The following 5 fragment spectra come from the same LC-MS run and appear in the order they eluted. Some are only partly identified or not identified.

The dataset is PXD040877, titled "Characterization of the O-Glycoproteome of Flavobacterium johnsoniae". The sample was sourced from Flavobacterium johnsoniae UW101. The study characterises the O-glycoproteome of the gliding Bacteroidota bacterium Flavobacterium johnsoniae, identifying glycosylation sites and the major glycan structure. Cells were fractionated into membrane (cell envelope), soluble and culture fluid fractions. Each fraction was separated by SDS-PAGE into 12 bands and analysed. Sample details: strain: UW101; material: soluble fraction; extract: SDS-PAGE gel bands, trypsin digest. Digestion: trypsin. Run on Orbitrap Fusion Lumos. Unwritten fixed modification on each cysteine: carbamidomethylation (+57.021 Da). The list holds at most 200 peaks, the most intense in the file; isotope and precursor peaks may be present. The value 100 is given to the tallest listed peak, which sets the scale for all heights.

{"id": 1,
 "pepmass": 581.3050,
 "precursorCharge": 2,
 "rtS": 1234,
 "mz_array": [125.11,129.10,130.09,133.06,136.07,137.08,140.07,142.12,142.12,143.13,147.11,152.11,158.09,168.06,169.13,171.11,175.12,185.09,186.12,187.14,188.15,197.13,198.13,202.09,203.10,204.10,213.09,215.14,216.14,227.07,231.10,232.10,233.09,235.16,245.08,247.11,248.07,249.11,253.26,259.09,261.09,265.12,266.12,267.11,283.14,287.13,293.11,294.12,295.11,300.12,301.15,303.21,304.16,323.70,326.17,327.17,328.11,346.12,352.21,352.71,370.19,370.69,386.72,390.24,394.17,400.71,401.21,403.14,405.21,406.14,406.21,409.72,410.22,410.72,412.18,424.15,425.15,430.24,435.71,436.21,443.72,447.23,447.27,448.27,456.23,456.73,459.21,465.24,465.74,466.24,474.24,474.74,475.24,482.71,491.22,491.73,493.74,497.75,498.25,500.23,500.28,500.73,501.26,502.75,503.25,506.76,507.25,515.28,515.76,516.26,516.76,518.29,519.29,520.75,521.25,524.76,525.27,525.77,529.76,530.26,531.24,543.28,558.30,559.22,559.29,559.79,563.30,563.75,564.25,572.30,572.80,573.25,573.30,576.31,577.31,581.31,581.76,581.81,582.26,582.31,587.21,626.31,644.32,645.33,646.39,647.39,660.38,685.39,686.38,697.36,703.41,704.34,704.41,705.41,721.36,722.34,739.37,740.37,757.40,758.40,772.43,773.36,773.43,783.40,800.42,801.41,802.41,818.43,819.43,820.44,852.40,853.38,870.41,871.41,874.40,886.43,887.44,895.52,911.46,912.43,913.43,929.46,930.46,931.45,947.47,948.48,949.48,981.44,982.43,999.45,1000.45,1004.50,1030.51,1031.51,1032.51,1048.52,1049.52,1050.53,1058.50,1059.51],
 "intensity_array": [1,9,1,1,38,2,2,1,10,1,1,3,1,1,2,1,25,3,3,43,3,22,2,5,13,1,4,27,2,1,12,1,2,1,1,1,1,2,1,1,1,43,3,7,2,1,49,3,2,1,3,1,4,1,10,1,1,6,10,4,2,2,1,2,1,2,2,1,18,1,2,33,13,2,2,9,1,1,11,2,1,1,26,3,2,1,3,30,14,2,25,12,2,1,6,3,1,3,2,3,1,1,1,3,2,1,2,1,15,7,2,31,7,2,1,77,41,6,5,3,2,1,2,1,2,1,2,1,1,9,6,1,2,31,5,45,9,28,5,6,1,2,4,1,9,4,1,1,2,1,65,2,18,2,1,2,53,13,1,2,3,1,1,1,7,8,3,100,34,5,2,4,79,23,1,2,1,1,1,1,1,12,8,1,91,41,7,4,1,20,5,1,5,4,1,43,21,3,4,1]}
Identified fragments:
175.12 y1
304.16 y2
405.21 y3
518.29 y4
646.39 y5
323.70 y5^2+
703.41 y6
352.21 y6^2+
818.43 y7
409.72 y7^2+
947.47 y8
474.24 y8^2+
1048.52 y9
524.76 y9^2+
215.14 b2
459.21 b4
644.32 b6
757.40 b7
158.09 y1-NH3
287.13 y2-NH3
500.28 y4-H2O
501.26 y4-NH3
685.39 y6-H2O
686.38 y6-NH3
800.42 y7-H2O
801.41 y7-NH3
400.71 y7-H2O^2+
401.21 y7-NH3^2+
929.46 y8-H2O
465.24 y8-H2O^2+
1030.51 y9-H2O
515.76 y9-H2O^2+
197.13 b2-H2O
326.17 b3-H2O
626.31 b6-H2O
187.14 a2
572.30 prec-H2O^2+
581.31 prec^2+
186.12 int(GK)
203.10 int(TE-CO)
213.09 int(TE-H2O)
227.07 int(EN[Deamidated]-H2O)
231.10 int(TE)
245.08 int(EN[Deamidated])
301.15 int(N[Deamidated]GK)
328.11 int(TEN[Deamidated]-H2O)
346.12 int(TEN[Deamidated])
403.14 int(TEN[Deamidated]G)
188.15 a2 isotope
198.13 b2-H2O isotope
204.10 int(TE-CO) isotope
216.14 b2 isotope
232.10 int(TE) isotope
327.17 b3-H2O isotope
352.71 y6^2+ isotope
406.21 y3 isotope
410.22 y7^2+ isotope
410.72 y7^2+ 2nd isotope
465.74 y8-H2O^2+ isotope
466.24 y8-H2O^2+ 2nd isotope
474.74 y8^2+ isotope
475.24 y8^2+ 2nd isotope
516.26 y9-H2O^2+ isotope
516.76 y9-H2O^2+ 2nd isotope
519.29 y4 isotope
525.27 y9^2+ isotope
525.77 y9^2+ 2nd isotope
572.80 prec-H2O^2+ isotope
573.30 prec-H2O^2+ 2nd isotope
581.81 prec^2+ isotope
582.31 prec^2+ 2nd isotope
645.33 b6 isotope
647.39 y5 isotope
704.41 y6 isotope
705.41 y6 2nd isotope
819.43 y7 isotope
820.44 y7 2nd isotope
930.46 y8-H2O isotope
948.48 y8 isotope
949.48 y8 2nd isotope
1031.51 y9-H2O isotope
1032.51 y9-H2O 2nd isotope
1049.52 y9 isotope
1050.53 y9 2nd isotope
Interpretation: ITEN[Deamidated]GKLTER
Assignment confidence: firm
Cleavages seen: 9 of 9
Residues the ladder does not order: none

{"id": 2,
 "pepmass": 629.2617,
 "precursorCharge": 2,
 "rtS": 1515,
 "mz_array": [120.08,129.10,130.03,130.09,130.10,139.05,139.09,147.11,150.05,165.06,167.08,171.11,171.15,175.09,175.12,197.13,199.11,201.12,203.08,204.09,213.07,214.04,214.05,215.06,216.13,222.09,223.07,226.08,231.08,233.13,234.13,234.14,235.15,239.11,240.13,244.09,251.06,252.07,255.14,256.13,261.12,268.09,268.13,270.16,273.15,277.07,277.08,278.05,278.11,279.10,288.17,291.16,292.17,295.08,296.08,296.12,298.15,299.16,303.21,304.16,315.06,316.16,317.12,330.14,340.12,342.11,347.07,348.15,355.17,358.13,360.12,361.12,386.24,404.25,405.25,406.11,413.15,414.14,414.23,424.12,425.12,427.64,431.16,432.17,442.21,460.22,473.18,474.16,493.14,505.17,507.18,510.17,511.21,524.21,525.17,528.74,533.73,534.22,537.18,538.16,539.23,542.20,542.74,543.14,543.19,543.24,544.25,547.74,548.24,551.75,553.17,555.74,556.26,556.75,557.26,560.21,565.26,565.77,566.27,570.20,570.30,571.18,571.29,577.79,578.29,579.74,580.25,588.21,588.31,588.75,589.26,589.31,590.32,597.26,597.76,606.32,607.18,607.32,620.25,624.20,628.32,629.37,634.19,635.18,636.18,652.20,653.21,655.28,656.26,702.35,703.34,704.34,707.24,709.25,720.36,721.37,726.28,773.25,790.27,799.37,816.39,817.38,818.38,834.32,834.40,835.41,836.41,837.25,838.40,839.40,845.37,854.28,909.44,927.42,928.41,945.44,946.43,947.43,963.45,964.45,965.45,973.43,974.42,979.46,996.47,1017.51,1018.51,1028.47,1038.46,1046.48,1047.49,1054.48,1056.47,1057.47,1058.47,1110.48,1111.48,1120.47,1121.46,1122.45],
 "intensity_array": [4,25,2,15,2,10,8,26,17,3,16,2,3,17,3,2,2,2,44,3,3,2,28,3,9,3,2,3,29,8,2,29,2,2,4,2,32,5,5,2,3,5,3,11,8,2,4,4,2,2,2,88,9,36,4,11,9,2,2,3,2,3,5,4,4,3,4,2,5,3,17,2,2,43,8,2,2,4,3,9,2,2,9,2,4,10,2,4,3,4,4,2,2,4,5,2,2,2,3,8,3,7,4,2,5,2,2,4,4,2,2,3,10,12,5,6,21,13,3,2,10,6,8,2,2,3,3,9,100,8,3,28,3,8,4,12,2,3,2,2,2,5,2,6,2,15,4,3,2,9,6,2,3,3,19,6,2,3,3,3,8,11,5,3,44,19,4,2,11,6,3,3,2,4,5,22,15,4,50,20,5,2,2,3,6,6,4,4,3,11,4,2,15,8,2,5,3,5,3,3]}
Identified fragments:
147.11 y1
234.14 y2
291.16 y3
404.25 y4
1110.48 y9
555.74 y9^2+
854.28 b6
129.10 y1-H2O
130.09 y1-NH3
216.13 y2-H2O
273.15 y3-H2O
386.24 y4-H2O
790.27 b6-CH4SO
837.25 b6-NH3
597.26 prec-CH4SO^2+
620.25 prec-H2O^2+
130.10 y1-H2O isotope
235.15 y2 isotope
292.17 y3 isotope
405.25 y4 isotope
597.76 prec-CH4SO^2+ isotope
1111.48 y9 isotope
Interpretation: M[Oxidation]MENNW[Dioxidation]LGSK
Assignment confidence: tentative
Next best: M[Oxidation]M[Dioxidation]ENNWLGSK - tentative

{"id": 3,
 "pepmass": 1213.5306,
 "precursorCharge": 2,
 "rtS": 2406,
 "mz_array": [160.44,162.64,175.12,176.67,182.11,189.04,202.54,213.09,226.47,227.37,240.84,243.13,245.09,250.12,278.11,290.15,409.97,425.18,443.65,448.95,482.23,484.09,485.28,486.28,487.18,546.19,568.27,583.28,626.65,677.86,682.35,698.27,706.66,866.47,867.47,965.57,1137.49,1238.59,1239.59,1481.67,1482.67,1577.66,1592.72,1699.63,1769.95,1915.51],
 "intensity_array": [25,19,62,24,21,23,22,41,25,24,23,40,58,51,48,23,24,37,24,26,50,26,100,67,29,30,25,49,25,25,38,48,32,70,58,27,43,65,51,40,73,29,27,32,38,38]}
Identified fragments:
175.12 y1
482.23 y4
583.28 y5
682.35 y6
866.47 y8
1238.59 y12
1482.67 y14
278.11 b2
425.18 b3
250.12 a2
290.15 int(FAA)
867.47 y8 isotope
1239.59 y12 isotope
Interpretation: NYFAAM[Oxidation]MVN[Deamidated]EGEADALVTGYSR
Assignment confidence: tentative
Next best: NYFAAM[Oxidation]MVNEGEADALVTGYSR as its M+1 isotope - speculative; NYFAAMM[Oxidation]VNEGEADALVTGYSR as its M+1 isotope - speculative

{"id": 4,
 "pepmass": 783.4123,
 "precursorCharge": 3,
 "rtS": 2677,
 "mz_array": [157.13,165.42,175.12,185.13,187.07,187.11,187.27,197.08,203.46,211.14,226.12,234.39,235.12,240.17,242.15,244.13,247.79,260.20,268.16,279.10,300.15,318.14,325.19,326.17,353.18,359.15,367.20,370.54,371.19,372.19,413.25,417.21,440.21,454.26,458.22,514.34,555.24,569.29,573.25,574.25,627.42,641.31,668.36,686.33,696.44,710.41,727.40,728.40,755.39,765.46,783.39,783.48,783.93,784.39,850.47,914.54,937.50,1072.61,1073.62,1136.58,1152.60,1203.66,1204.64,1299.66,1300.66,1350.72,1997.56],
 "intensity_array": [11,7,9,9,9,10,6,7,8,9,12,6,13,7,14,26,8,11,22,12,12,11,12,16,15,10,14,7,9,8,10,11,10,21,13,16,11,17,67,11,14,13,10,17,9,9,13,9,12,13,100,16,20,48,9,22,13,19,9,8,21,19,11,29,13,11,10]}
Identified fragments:
260.20 y2
914.54 y8
1072.61 y10
1203.66 y11
1350.72 y12
187.07 b2
300.15 b3
371.19 b4
353.18 b4-H2O
1073.62 y10 isotope
Interpretation: EGLALLN[Deamidated]GTQFMSAYGAHILIK
Assignment confidence: good
Cleavages seen: 8 of 21
Residues the ladder does not order: E1-G2, L5-Q10, S13-A14, Y15-L20, I21-K22

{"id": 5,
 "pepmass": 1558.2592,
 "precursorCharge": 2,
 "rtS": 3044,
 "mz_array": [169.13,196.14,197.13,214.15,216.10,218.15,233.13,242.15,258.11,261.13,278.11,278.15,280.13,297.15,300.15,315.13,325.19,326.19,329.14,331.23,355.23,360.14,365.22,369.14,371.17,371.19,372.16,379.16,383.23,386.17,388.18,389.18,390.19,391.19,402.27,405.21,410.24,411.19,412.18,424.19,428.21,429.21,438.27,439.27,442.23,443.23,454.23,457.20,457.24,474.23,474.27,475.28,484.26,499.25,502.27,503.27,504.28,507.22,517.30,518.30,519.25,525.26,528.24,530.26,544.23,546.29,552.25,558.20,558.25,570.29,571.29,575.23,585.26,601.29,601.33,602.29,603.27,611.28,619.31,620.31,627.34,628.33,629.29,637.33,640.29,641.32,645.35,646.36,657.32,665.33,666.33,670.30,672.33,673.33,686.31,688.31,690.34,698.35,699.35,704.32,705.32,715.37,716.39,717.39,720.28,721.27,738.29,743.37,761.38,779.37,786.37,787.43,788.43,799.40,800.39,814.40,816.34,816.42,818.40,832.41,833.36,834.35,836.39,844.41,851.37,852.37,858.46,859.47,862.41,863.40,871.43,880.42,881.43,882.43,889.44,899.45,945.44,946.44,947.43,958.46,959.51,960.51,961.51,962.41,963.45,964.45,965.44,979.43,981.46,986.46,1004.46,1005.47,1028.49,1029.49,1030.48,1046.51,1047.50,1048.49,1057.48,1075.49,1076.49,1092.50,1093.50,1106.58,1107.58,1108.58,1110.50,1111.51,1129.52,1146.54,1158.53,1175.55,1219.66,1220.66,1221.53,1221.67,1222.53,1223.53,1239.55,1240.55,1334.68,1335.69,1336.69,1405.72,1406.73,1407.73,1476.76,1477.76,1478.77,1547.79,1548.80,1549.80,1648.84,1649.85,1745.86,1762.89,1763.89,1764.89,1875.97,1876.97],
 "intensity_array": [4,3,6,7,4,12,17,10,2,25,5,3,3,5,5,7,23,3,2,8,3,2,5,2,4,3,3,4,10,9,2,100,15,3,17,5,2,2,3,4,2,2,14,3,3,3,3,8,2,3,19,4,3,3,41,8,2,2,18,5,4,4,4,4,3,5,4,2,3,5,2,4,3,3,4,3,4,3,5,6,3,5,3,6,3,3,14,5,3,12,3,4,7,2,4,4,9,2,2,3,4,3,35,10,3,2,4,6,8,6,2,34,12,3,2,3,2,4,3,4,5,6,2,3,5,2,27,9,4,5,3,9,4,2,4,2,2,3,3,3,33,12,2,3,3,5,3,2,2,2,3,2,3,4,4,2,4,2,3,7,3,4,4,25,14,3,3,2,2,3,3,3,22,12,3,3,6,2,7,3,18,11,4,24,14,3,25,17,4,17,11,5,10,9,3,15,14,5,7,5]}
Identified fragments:
218.15 y2
331.23 y3
402.27 y4
517.30 y5
645.35 y6
716.39 y7
787.43 y8
858.46 y9
959.51 y10
1106.58 y11
1219.66 y12
1334.68 y13
1405.72 y14
1476.76 y15
1547.79 y16
1648.84 y17
1762.89 y18
1875.97 y19
261.13 b2
389.18 b3
502.27 b4
665.33 b5
779.37 b6
880.42 b7
981.46 b8
1110.50 b9
1239.55 b10
627.34 y6-H2O
628.33 y6-NH3
816.42 y17-NH3^2+
1745.86 y18-NH3
197.13 b2-CH4SO
325.19 b3-CH4SO
371.17 b3-H2O
372.16 b3-NH3
438.27 b4-CH4SO
484.26 b4-H2O
601.33 b5-CH4SO
715.37 b6-CH4SO
862.41 b7-H2O
863.40 b7-NH3
963.45 b8-H2O
1046.51 b9-CH4SO
1092.50 b9-H2O
1175.55 b10-CH4SO
1221.53 b10-H2O
1222.53 b10-NH3
233.13 a2
474.27 a4
637.33 a5
214.15 int(IQ-CO)
216.10 int(NT)
242.15 int(IQ)
258.11 int(AAD)
278.11 int(YN)
300.15 int(ADL)
315.13 int(AQD)
329.14 int(AAAD)
355.23 int(IQI)
360.14 int(TEE)
371.19 int(AADL)
379.16 int(YNT)
386.17 int(AAQD)
391.19 int(IYN)
405.21 int(QIY)
428.21 int(QDAI)
518.30 int(IQIY)
519.25 int(QIYN)
326.19 b3-CH4SO isotope
390.19 b3 isotope
439.27 b4-CH4SO isotope
475.28 a4 isotope
503.27 b4 isotope
504.28 b4 2nd isotope
646.36 y6 isotope
666.33 b5 isotope
717.39 y7 isotope
788.43 y8 isotope
859.47 y9 isotope
881.43 b7 isotope
882.43 b7 2nd isotope
960.51 y10 isotope
961.51 y10 2nd isotope
964.45 b8-H2O isotope
1047.50 b9-CH4SO isotope
1093.50 b9-H2O isotope
1107.58 y11 isotope
1108.58 y11 2nd isotope
1111.51 b9 isotope
1220.66 y12 isotope
1221.67 y12 2nd isotope
1223.53 b10-NH3 isotope
1240.55 b10 isotope
1335.69 y13 isotope
1336.69 y13 2nd isotope
1406.73 y14 isotope
1407.73 y14 2nd isotope
1477.76 y15 isotope
1478.77 y15 2nd isotope
1548.80 y16 isotope
1549.80 y16 2nd isotope
1649.85 y17 isotope
1763.89 y18 isotope
1764.89 y18 2nd isotope
1876.97 y19 isotope
Interpretation: M[Oxidation]IQIYNTTEEINTAAADLFTAAAQDAIAK as its M+1 isotope
Assignment confidence: firm
Cleavages seen: 26 of 28
Residues the ladder does not order: M1-I2, A28-K29